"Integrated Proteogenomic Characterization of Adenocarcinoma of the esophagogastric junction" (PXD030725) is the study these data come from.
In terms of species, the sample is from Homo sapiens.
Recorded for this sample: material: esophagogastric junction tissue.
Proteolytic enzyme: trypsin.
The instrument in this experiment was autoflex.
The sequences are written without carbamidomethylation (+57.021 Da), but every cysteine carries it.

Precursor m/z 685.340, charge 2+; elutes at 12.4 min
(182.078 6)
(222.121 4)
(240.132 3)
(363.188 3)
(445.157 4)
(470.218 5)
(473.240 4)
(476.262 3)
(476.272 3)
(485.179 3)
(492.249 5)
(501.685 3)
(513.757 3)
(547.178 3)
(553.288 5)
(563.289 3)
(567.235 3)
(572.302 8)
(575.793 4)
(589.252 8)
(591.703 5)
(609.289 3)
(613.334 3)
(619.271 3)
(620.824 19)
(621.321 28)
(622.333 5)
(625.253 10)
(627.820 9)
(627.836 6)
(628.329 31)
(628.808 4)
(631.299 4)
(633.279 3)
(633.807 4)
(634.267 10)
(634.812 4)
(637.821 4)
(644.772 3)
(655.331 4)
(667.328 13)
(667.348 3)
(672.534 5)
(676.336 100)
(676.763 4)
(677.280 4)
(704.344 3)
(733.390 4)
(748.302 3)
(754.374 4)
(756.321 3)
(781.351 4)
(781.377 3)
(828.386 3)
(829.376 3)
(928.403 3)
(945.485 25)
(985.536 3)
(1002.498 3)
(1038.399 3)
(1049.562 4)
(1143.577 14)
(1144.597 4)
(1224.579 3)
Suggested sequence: EPPTPDKEISEK (confidence 90%)
Modified residues: none
Molecular formula: C59H96N14O23
Matched intensity: 45%
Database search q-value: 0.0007
Protein match: Protein ERGIC-53 (LMAN1, P49257)
Position in protein: 273-284
Organism: Homo sapiens
Residues the ladder does not order: P3-T4, P5-E8, S10-K12
Annotated peaks: y3 at 363.188, y8++ at 473.240, y4 at 476.272, y10-H2O++ at 563.289, y10++ at 572.302, b6-H2O at 619.271, y11++ at 620.824, y11++ iso1 at 621.321, precursor-H2O++ at 676.336, y8 at 945.485, y10 at 1143.577